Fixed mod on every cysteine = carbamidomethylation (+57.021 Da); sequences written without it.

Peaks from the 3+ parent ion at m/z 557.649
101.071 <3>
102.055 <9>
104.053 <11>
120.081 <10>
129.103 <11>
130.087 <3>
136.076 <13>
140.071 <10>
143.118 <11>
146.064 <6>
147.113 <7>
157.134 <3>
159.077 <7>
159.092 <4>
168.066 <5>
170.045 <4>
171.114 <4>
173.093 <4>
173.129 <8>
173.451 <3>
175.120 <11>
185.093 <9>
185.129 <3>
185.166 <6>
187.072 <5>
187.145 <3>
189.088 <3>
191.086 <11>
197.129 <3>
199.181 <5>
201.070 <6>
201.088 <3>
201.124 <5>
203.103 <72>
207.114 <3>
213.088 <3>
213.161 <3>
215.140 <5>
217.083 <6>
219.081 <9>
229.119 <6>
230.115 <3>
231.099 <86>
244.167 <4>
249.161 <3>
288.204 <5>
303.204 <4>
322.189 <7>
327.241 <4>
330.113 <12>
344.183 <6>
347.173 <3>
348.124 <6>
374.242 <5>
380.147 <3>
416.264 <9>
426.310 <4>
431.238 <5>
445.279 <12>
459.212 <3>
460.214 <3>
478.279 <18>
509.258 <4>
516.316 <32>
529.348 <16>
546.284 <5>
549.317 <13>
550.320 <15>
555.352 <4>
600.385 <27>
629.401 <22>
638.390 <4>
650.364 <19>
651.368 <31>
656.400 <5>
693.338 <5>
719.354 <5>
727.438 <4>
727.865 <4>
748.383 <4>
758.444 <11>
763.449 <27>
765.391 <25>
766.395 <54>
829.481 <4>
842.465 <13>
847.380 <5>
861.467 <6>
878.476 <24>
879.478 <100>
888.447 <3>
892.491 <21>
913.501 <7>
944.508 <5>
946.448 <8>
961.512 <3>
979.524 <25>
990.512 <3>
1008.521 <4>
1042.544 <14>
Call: KVVVETADAEIAAAGVK (probable)
Modified residues: none; Molecular formula: C73H127N19O25; Calculated mass: 1669.9251 Da; Backbone bonds with an ion: 13 of 16; Order not fixed by the main ion series: K1-V3, G15-V16
Peak annotations: 102.055 -> imm E | 129.103 -> y1-H2O | 130.087 -> y1-NH3 | 147.113 -> y1 | 303.204 -> y3 | 327.241 -> b3 | 374.242 -> y4 | 426.310 -> b4 | 445.279 -> y5 | 516.316 -> y6 | 555.352 -> b5 | 629.401 -> y7 | 638.390 -> b6-H2O | 656.400 -> b6 | 727.438 -> b7 | 758.444 -> y8 | 829.481 -> y9 | 842.465 -> b8 | 913.501 -> b9 | 944.508 -> y10 | 1042.544 -> b10

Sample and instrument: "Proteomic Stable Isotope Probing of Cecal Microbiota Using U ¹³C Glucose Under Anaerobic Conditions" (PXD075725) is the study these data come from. Recorded for this sample: organism: mouse cecal microbiota; treatment: 100% U-13C glucose labelling; medium: deoxygenated M9 medium with 0.3 g/L sodium thioglycolate; setting: anaerobic incubation. Protein cleavage by trypsin. Instrument: Orbitrap Fusion Lumos (fragmentation by HCD).